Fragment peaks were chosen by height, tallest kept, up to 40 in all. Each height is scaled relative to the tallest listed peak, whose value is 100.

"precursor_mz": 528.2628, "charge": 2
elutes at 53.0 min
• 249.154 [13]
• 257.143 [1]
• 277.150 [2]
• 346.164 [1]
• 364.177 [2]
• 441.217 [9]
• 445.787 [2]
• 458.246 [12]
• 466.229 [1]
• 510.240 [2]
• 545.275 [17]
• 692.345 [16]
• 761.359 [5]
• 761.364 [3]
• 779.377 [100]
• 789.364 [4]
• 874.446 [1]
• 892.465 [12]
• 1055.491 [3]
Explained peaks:
y3: 458.246
y4: 545.275
y5: 692.345
y6: 779.377
y7: 892.465
b2: 277.150
b3: 364.177
y3-NH3: 441.217
y6-H2O: 761.364
y7-H2O: 874.446
a2: 249.154
Call: YLSFSPWR - 0.99
Chemical formula: C52H70N12O12
Theoretical neutral mass: 1054.5236 Da
Precursor error: -11.9 ppm
Bond coverage: 5 of 7

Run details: Proteolysis was carried out with trypsin.